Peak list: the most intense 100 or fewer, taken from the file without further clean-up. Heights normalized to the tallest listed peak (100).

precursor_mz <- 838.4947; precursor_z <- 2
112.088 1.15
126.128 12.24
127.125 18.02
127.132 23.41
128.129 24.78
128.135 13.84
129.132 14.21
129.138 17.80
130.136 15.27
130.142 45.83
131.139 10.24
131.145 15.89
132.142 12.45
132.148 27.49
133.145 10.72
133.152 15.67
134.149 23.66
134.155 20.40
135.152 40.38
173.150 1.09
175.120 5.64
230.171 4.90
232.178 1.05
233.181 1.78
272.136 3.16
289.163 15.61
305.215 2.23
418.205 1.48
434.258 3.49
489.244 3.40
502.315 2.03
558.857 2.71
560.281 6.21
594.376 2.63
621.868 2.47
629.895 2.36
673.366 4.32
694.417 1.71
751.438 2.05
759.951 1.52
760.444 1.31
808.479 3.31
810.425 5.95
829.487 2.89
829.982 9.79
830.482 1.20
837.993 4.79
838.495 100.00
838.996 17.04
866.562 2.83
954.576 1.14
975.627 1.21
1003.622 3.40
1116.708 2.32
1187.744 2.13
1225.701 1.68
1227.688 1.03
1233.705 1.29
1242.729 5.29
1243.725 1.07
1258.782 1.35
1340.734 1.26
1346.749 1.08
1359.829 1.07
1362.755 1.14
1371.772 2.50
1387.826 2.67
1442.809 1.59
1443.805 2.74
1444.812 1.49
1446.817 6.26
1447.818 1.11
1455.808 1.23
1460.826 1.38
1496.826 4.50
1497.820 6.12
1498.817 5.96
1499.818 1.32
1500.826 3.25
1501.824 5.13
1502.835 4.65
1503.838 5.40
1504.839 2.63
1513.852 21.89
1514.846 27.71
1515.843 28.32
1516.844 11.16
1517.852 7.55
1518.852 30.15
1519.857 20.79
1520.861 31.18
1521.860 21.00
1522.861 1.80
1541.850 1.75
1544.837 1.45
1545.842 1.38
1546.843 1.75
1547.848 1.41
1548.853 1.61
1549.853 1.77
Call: [TMTpro]-EK[TMTpro]HLAAENR
Estimated probability: 99%
Elemental formula: C60[13C]14H124N18[15N]4O21
Monoisotopic mass: 1674.9662 Da
Mass error: +5.1 ppm
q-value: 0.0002
Protein's organism: Mus musculus
Observed mass: 1674.975 Da
Identified fragments:
imm. R-NH3 112.088
tag reporter 126.128
tag reporter 127.125
tag reporter 127.132
tag reporter 128.129
tag reporter 128.135
tag reporter 129.132
tag reporter 129.138
tag reporter 130.136
tag reporter 130.142
tag reporter 131.139
tag reporter 131.145
tag reporter 132.142
tag reporter 132.148
tag reporter 133.145
tag reporter 133.152
tag reporter 134.149
tag reporter 134.155
tag reporter 135.152
y1 175.120
y2-NH3 272.136
y2 289.163
cleaved tag 305.215
y3 418.205
b1 434.258
y4 489.244
b4^2 558.857
y5 560.281
b5^2 594.376
y8^2 621.868
b6^2 629.895
y6 673.366
b7^2 694.417
b8^2 751.438
y7 810.425
prec-H2O^2 829.487
prec-NH3^2 829.982
prec-NH3^2 iso1 830.482
prec^2 838.495
prec^2 iso1 838.996
b2 866.562
a3 975.627
b3 1003.622
b4 1116.708
b5 1187.744
y8-NH3 1225.701
y8 1242.729
y8 iso1 1243.725
b6 1258.782
a7 1359.829
b7 1387.826

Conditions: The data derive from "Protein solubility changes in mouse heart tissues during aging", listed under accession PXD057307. The sample under study is from Mus musculus. Conditions of this sample: material: heart tissue; fraction: 31. Protein cleavage by trypsin. The peptide ions were fragmented by HCD; the mass spectrometer was Q Exactive HF.